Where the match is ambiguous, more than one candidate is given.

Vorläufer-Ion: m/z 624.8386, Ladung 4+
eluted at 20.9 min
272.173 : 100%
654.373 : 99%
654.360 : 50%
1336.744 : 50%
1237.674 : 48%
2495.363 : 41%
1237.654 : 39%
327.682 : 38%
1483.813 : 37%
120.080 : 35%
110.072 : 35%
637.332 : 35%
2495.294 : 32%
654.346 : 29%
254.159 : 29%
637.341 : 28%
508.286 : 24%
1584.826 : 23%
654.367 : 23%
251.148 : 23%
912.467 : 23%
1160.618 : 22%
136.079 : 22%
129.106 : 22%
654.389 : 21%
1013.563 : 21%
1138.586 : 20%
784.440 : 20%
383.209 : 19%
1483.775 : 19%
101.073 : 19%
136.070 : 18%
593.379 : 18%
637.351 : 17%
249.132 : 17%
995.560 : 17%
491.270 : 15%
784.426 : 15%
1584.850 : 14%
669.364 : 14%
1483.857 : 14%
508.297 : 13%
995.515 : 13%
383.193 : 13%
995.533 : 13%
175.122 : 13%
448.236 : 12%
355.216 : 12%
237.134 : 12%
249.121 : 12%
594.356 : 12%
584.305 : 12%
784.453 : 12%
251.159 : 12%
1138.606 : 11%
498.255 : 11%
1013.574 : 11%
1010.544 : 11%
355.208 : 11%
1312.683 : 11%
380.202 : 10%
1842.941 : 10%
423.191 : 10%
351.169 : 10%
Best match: KEIHLYQTFVVQLQDPREPR
How sure: very strong, 99%
Other contenders: none
Elemental formula: C113H178N32O32 | Cleavages seen: 11 of 19 | Stretches of unproven order: K1-H4, L5-Y6, L13-D15, P16-E18
Labelled peaks: imm(Q) (101.07), imm(H) (110.07), imm(F) (120.08), imm(Y) (136.08), y1 (175.12), y2 (272.17), y9^3+ (380.20), y3-H2O (383.21), b7-NH3^2+ (448.24), b4-NH3 (491.27), b4 (508.29), y5-NH3 (637.34), y5 (654.37), y13-NH3^2+ (784.43), b6 (784.44), b8-H2O (995.53), y8 (1010.54), b8 (1013.56), y9 (1138.61), b9 (1160.62), y10 (1237.67), y11 (1336.74), y12 (1483.81), y13 (1584.85)

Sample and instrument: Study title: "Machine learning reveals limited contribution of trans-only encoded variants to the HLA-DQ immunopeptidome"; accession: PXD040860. This sample is of Homo sapiens origin. Recorded for this sample: run type: fraction series; strain: IHW09013; material: HLA-homozygous B lymphoblastoid cells; medium: RPMI with 15% fetal bovine serum and sodium pyruvate; extract: HLA-DQ-bound peptides (SPVL3 antibody affinity eluate); fraction: RP-HPLC fraction 23. Peptides analyzed as is, no protease digest. Instrument of acquisition: TripleTOF 5600.